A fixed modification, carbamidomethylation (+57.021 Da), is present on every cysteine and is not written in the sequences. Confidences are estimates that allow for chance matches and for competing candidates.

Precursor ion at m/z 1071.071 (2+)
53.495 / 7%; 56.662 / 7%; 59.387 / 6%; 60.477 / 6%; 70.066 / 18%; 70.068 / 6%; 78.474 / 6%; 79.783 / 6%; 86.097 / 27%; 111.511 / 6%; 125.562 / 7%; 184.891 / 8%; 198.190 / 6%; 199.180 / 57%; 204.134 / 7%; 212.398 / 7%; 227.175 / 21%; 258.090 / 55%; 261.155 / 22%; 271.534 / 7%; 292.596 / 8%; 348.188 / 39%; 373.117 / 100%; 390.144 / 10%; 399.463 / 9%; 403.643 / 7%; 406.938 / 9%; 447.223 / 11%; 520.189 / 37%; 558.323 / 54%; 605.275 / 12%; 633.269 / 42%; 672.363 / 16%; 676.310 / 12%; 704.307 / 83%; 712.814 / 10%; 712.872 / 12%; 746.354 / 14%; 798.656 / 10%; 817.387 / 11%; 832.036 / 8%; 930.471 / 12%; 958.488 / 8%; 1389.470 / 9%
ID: LIPCDFLAPVETLNPISGGK 0.90
PTMs: only the fixed ones; Chemical formula: C97H157N23O29S; Calculated mass: 2140.1238 Da; Explained intensity: 67%; Cleavages seen: 8 of 19; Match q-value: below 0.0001; Observed mass: 2140.127 Da
Ion assignments: 70.066 is imm(P) | 86.097 is imm(L/I) | 199.180 is a2 | 204.134 is y2 | 227.175 is b2 | 261.155 is y3 | 348.188 is y4 | 373.117 is int. PCD | 447.223 is int. DFLA | 520.189 is int. PCDF | 558.323 is y6 | 633.269 is int. PCDFL | 672.363 is y7 | 704.307 is int. PCDFLA | 746.354 is b6 | 930.471 is b8

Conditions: Organism of origin: Cryptococcus neoformans VNI. Sample details: strain: clinical isolate 2807 (VNI); material: cytoplasmic protein extract of yeast cells; medium: minimal medium. Peptides were produced with trypsin as the protease. MS used: Q Exactive HF.